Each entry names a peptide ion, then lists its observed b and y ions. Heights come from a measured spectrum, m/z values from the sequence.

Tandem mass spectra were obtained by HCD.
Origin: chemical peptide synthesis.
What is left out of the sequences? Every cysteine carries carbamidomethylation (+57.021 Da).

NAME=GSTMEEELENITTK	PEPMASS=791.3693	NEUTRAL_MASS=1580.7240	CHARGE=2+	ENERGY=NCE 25
m/z 147.113 (9) (y1); m/z 246.108 (16) (b3); m/z 248.160 (20) (y2); m/z 349.208 (61) (y3); m/z 377.149 (11) (b4);
m/z 462.292 (15) (y4); m/z 506.192 (15) (b5); m/z 576.335 (37) (y5); m/z 603.298 (4) (y10^2+); m/z 635.234 (8) (b6);
m/z 668.819 (16) (y11^2+); m/z 705.378 (57) (y6); m/z 719.343 (7) (y12^2+); m/z 762.859 (2) (y13^2+); m/z 764.277 (10) (b7);
m/z 818.462 (53) (y7); m/z 877.361 (12) (b8); m/z 947.504 (62) (y8); m/z 1006.403 (7) (b9); m/z 1076.547 (96) (y9);
m/z 1120.446 (4) (b10); m/z 1205.590 (100) (y10); m/z 1233.530 (15) (b11); m/z 1334.578 (4) (b12); m/z 1336.630 (25) (y11);
m/z 1437.678 (3) (y12)
END

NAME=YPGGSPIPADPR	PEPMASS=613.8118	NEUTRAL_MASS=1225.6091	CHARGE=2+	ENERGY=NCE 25
m/z 175.119 (1) (y1); m/z 261.123 (2) (b2); m/z 272.172 (100) (y2); m/z 462.198 (4) (b5); m/z 532.280 (5) (y11^2+);
m/z 555.289 (4) (y5); m/z 672.335 (7) (b7); m/z 765.425 (7) (y7); m/z 955.452 (53) (b10); m/z 966.500 (3) (y10)
END

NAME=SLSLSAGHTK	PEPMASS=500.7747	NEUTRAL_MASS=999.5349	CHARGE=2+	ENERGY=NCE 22
m/z 147.113 (3) (y1); m/z 201.123 (62) (b2); m/z 248.160 (7) (y2); m/z 288.155 (23) (b3); m/z 357.201 (1) (y7^2+);
m/z 385.219 (2) (y3); m/z 400.717 (60) (y8^2+); m/z 442.241 (11) (y4); m/z 457.259 (8) (y9^2+); m/z 488.271 (4) (b5);
m/z 513.278 (17) (y5); m/z 600.310 (51) (y6); m/z 713.394 (22) (y7); m/z 753.389 (5) (b8); m/z 800.426 (100) (y8);
m/z 854.437 (2) (b9)
END

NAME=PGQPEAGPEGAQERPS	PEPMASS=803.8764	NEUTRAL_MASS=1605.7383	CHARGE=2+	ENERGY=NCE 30
m/z 155.081 (24) (b2); m/z 283.140 (100) (b3); m/z 380.193 (8) (b4); m/z 509.235 (33) (b5); m/z 549.762 (7) (y11^2+);
m/z 580.273 (17) (b6); m/z 616.305 (12) (y5); m/z 637.294 (9) (b7); m/z 662.810 (57) (y13^2+); m/z 726.839 (67) (y14^2+);
m/z 744.363 (22) (y7); m/z 755.350 (19) (y15^2+); m/z 873.406 (15) (y8); m/z 970.459 (26) (y9); m/z 1027.480 (53) (y10);
m/z 1098.517 (85) (y11); m/z 1227.560 (33) (y12); m/z 1324.613 (86) (y13); m/z 1509.693 (9) (y15)
END

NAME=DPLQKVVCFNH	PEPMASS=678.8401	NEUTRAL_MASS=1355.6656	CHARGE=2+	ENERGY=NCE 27
m/z 156.077 (21) (y1); m/z 213.087 (3) (b2); m/z 270.120 (7) (y2); m/z 326.171 (7) (b3); m/z 454.230 (10) (b4);
m/z 516.258 (3) (y8^2+); m/z 572.800 (7) (y9^2+); m/z 577.219 (10) (y4); m/z 621.327 (100) (y10^2+); m/z 676.287 (10) (y5);
m/z 681.393 (7) (b6); m/z 775.356 (10) (y6); m/z 780.461 (7) (b7); m/z 903.451 (14) (y7); m/z 1031.509 (7) (y8)
END

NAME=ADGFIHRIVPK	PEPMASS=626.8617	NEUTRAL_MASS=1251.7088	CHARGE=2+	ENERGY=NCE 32
m/z 147.113 (13) (y1); m/z 187.071 (4) (b2); m/z 244.093 (10) (b3); m/z 244.166 (100) (y2); m/z 343.234 (5) (y3);
m/z 375.243 (2) (y6^2+); m/z 391.161 (8) (b4); m/z 399.206 (19) (b7^2+); m/z 431.785 (5) (y7^2+); m/z 455.748 (18) (b8^2+);
m/z 505.283 (12) (b9^2+); m/z 533.830 (21) (y9^2+); m/z 553.809 (1) (b10^2+); m/z 591.343 (3) (y10^2+); m/z 612.419 (7) (y5);
m/z 641.304 (3) (b6); m/z 749.478 (23) (y6); m/z 797.405 (10) (b7); m/z 862.562 (12) (y7); m/z 910.489 (12) (b8);
m/z 1009.558 (47) (b9); m/z 1066.652 (3) (y9)
END

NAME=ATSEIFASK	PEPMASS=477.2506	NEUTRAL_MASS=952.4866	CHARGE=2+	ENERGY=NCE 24
m/z 147.113 (6) (y1); m/z 173.092 (36) (b2); m/z 234.145 (3) (y2); m/z 305.182 (4) (y3); m/z 389.167 (4) (b4);
m/z 391.208 (8) (y7^2+); m/z 441.732 (12) (y8^2+); m/z 452.250 (15) (y4); m/z 565.334 (21) (y5); m/z 694.377 (15) (y6);
m/z 781.409 (100) (y7); m/z 882.457 (7) (y8)
END

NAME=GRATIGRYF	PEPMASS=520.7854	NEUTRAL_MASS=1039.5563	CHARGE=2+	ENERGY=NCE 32
m/z 166.086 (40) (y1); m/z 214.130 (30) (b2); m/z 329.150 (30) (y2); m/z 356.714 (100) (b7^2+); m/z 438.246 (20) (b8^2+);
m/z 499.299 (30) (b5); m/z 542.272 (50) (y4); m/z 556.320 (20) (b6); m/z 655.356 (40) (y5); m/z 756.404 (50) (y6);
m/z 827.441 (90) (y7)
END

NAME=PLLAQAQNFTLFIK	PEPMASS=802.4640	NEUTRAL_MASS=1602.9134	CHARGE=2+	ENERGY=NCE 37
m/z 147.113 (14) (y1); m/z 211.144 (100) (b2); m/z 260.197 (12) (y2); m/z 324.228 (35) (b3); m/z 395.265 (14) (b4);
m/z 407.265 (18) (y3); m/z 520.349 (10) (y4); m/z 523.324 (6) (b5); m/z 594.361 (5) (b6); m/z 621.397 (11) (y5);
m/z 722.420 (4) (b7); m/z 836.462 (4) (b8); m/z 882.508 (8) (y7); m/z 983.531 (2) (b9); m/z 1010.567 (5) (y8);
m/z 1081.604 (12) (y9); m/z 1084.579 (3) (b10); m/z 1209.663 (5) (y10); m/z 1280.700 (10) (y11); m/z 1393.784 (5) (y12)
END

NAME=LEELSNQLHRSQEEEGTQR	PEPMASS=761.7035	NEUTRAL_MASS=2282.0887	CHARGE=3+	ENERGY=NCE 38
m/z 175.119 (23) (y1); m/z 243.134 (82) (b2); m/z 303.178 (3) (y2); m/z 372.177 (34) (b3); m/z 404.225 (1) (y3);
m/z 461.247 (27) (y4); m/z 485.261 (3) (b4); m/z 590.289 (18) (y5); m/z 610.287 (24) (y10^2+); m/z 678.816 (41) (y11^2+);
m/z 719.332 (16) (y6); m/z 735.358 (24) (y12^2+); m/z 799.388 (17) (y13^2+); m/z 847.411 (3) (b14^2+); m/z 848.374 (13) (y7);
m/z 856.409 (36) (y14^2+); m/z 899.925 (100) (y15^2+); m/z 956.467 (48) (y16^2+); m/z 976.433 (6) (y8); m/z 990.966 (1) (b17^2+);
m/z 1020.988 (63) (y17^2+); m/z 1063.465 (22) (y9); m/z 1085.510 (27) (y18^2+)
END

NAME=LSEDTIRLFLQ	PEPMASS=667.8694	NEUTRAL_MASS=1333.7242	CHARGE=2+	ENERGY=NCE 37
m/z 147.076 (100) (y1); m/z 201.123 (28) (b2); m/z 260.160 (37) (y2); m/z 330.166 (2) (b3); m/z 407.229 (2) (y3);
m/z 408.217 (7) (b7^2+); m/z 445.193 (3) (b4); m/z 546.241 (4) (b5); m/z 676.414 (35) (y5); m/z 789.498 (32) (y6);
m/z 815.426 (36) (b7); m/z 890.546 (59) (y7); m/z 928.510 (25) (b8); m/z 1005.573 (72) (y8); m/z 1075.578 (53) (b9);
m/z 1134.615 (68) (y9); m/z 1188.662 (17) (b10); m/z 1221.647 (78) (y10)
END

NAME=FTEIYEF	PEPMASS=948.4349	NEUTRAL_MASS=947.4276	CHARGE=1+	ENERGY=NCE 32
m/z 166.086 (5) (y1); m/z 249.123 (38) (b2); m/z 295.129 (8) (y2); m/z 378.166 (100) (b3); m/z 458.192 (6) (y3);
m/z 491.250 (21) (b4); m/z 654.313 (8) (b5)
END

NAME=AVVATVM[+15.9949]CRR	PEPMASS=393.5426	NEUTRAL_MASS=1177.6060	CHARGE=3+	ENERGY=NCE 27
m/z 171.113 (24) (b2); m/z 175.119 (6) (y1); m/z 270.181 (2) (b3); m/z 419.705 (13) (y6^2+); m/z 455.223 (46) (y7^2+);
m/z 504.758 (100) (y8^2+); m/z 554.292 (5) (y9^2+)
END